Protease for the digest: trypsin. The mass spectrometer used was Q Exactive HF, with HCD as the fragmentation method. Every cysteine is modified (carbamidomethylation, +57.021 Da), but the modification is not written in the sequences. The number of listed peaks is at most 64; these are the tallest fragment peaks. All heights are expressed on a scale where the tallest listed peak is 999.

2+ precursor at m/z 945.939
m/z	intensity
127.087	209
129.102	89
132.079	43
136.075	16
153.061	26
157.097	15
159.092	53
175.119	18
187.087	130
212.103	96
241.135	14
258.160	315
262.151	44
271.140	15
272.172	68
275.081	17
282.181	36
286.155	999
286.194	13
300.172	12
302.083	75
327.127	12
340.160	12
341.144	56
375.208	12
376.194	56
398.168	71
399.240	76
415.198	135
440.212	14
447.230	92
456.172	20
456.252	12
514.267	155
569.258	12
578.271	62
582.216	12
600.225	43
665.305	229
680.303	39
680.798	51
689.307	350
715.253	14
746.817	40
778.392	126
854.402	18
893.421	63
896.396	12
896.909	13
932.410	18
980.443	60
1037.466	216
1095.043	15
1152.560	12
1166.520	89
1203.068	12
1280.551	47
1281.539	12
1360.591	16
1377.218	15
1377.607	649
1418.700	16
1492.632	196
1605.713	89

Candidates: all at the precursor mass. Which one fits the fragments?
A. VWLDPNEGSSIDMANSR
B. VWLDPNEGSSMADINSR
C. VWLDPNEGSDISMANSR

C fits best.

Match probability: 0.95
Fragment matches: 286.155 -> b2, 1377.607 -> y13, 689.307 -> y13²⁺, 258.160 -> a2, 665.305 -> y6, 1037.466 -> y10, 1492.632 -> y14, 514.267 -> b4, 415.198 -> internal WLD, 778.392 -> y7, 212.103 -> internal PN, 447.230 -> y4, 1166.520 -> y11, 1605.713 -> y15, 399.240 -> b3, 398.168 -> internal PNEG, 893.421 -> y8, 578.271 -> y5, 980.443 -> y9, 341.144 -> internal PNE, 376.194 -> y3, 159.092 -> imm W, 680.798 -> y13-NH3²⁺, 1280.551 -> y12, 262.151 -> y2, 600.225 -> internal PNEGSD, 746.817 -> y14²⁺, 680.303 -> y13-H2O²⁺, 456.172 -> internal DPNE, 175.119 -> y1, 854.402 -> b7, 1360.591 -> y13-NH3, 440.212 -> internal LDPN, 300.172 -> internal WL, 327.127 -> internal DPN, 896.396 -> y16²⁺